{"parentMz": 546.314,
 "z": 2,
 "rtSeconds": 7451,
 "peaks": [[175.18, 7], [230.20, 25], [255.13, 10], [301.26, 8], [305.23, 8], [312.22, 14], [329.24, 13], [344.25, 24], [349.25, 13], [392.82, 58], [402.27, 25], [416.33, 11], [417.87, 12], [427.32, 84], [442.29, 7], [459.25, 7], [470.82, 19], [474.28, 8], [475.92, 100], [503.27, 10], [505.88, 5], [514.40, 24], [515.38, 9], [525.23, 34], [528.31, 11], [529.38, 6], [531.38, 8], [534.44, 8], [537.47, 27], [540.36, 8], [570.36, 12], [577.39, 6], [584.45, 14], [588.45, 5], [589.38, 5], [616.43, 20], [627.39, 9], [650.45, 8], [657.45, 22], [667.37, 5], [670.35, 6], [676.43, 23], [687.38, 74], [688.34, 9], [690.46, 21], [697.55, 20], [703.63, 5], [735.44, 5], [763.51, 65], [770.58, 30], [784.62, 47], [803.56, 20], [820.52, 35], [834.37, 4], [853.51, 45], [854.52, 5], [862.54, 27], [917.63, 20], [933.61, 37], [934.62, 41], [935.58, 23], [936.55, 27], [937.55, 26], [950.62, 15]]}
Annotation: b4 (763.51); b5 (820.52); precursor-H2O^2 (537.47); y6 (676.43); b3 (616.43); b6 (917.63); y3-NH3 (312.22); y3 (329.24); b1 (416.33); b2 (503.27); y4-NH3 (459.25); y1 (175.18); a4 (735.44); y5 (589.38); a3 (588.45)
Plausible peptides:
1. (+229.16)-WSLFGPR (0.98)
PTMs: a TMT 6/10/11-plex tag on the N-terminus | Formula: C50[13C]4H79N12[15N]O11 | Matched intensity: 20% | Bonds covered: 6 of 6 | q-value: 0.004 | From protein: Putative monooxygenase p33MONOX (KIAA1191, Q96A73) | Protein positions: 223-229 | Organism: Homo sapiens | Neutral mass: 1090.613 Da | Stretches of unproven order: none

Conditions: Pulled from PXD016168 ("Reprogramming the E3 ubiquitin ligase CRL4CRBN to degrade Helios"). The material is from Homo sapiens. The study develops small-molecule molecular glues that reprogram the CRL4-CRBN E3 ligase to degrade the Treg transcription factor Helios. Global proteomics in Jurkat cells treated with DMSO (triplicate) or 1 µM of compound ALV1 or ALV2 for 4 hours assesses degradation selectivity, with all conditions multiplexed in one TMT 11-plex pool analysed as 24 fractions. enzyme=trypsin. The peptide ions were fragmented by CID; the mass spectrometer was Orbitrap Fusion Lumos. MS2 resolution: low (0.5 m/z tolerance).